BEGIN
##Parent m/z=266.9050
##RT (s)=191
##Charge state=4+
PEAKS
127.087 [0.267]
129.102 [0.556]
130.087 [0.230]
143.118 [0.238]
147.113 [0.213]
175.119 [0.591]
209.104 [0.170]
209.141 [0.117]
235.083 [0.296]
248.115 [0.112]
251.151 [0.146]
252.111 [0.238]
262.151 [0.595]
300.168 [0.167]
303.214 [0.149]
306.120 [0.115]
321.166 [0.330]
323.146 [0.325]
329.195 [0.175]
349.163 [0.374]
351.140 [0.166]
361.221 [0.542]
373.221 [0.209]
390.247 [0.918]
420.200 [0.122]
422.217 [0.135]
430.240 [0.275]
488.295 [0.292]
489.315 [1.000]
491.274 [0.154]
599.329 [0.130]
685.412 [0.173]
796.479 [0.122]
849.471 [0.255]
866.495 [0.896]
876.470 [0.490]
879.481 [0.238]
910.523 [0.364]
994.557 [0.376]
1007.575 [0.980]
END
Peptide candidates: {"GPNHAVVSRK": "high, 99%"}
Theoretical neutral mass: 1063.5887 Da | Intensity explained: 45% | Cleavages seen: 7 of 9 | Source protein: Serotransferrin (TF, Q29443) | Residues: 608-617 | Neutral mass: 1063.591 Da
Annotated peaks:
  147.113 y1
  303.214 y2
  390.247 y3
  489.315 y4
  796.479 y7
  910.523 y8
  1007.575 y9
  129.102 y1-18
  130.087 y1-17
  373.221 y3-17
  127.087 a2
  323.146 int NHA
  349.163 int PNH
  420.200 int PNHA
  422.217 int NHAV

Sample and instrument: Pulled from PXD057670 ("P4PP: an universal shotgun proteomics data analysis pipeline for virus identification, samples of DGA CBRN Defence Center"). A shotgun proteomics data analysis pipeline and database were developed to identify human-infectious virus species from proteomic data. For evaluation, supernatants of Vero cell cultures infected with three Togaviridae (Rio Negro, Sindbis and Pixuna virus) and a negative sample were analysed. Experimental condition: strain: Vero; material: cell culture supernatant; extract: SP3 bead-based trypsin digest. Protein cleavage by trypsin. Which instrument? Q Exactive.